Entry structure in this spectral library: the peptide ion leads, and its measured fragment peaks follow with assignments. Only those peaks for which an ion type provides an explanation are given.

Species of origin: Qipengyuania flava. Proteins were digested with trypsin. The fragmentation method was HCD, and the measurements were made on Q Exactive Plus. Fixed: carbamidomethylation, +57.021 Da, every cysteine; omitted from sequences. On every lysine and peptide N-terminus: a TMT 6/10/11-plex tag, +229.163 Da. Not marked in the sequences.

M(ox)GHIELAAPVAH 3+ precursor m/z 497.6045
{110.071, 999} = immonium H
{156.077, 957} = y1
{169.133, 190} = internal PV-CO
{197.129, 166} = internal PV
{227.113, 303} = y2
{230.170, 298} = tag ion
{268.164, 163} = internal APV
{286.147, 283} = b3^2+
{339.202, 50} = internal AAPV
{342.688, 119} = b4^2+
{407.209, 489} = b5^2+
{423.233, 259} = y4
{463.752, 189} = b6^2+
{494.271, 98} = y5
{499.268, 200} = b7^2+
{507.286, 324} = b3-CH4SO
{534.789, 86} = b8^2+
{571.284, 324} = b3
Confidence: high, 98%